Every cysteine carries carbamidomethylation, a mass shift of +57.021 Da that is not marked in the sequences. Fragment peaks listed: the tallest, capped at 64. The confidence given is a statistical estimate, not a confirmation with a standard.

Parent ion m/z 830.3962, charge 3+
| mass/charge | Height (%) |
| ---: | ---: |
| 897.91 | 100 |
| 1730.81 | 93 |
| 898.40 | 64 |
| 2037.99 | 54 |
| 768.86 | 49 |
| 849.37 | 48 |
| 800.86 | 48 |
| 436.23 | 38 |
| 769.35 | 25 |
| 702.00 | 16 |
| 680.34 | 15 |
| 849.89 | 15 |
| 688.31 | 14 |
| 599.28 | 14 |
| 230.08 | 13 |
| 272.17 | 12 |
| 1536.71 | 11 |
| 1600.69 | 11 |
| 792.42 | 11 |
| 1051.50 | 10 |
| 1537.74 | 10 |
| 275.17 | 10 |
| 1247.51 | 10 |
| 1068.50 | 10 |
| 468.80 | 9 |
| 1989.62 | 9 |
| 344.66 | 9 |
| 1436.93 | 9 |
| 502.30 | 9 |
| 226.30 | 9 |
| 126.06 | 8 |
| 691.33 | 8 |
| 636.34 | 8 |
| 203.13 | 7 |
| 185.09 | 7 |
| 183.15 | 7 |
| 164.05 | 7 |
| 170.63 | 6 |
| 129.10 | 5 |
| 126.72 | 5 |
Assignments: {"344.66": "y6 2+", "436.23": "y4", "502.30": "PPLPP internal", "688.31": "y6", "792.42": "b9", "800.86": "y14 2+", "849.37": "y15 2+", "897.91": "y16 2+", "1051.50": "y19 2+", "1600.69": "y14", "1730.81": "y16-CH4SO", "2037.99": "y19-CH4SO"}
Leading candidate: GGSVSPPLPPPPM(ox)DDELVHDGFGR (fairly high)
Modifications: oxidation on M13; Molecular formula: C109H165N29O36S; Intensity explained: 54%; Backbone bonds with an ion: 6 of 23; Order not shown by the fragments: G1-S5, P6-L8, P11-V18, H19-D20, G21-R24

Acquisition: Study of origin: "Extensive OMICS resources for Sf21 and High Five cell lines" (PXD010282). Species in the dataset: Spodoptera frugiperda and Trichoplusia ni. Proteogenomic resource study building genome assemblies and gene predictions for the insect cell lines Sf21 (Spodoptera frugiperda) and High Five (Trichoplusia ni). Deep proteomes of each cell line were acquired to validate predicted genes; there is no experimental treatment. Sample conditions: strain: High Five; material: cells; extract: tryptic peptides, high pH reversed-phase prefractionated; method: MaxQuant Andromeda peak list, HCD FTMS. The digestion used trypsin. Note that fragments of known charge are reported as if singly charged.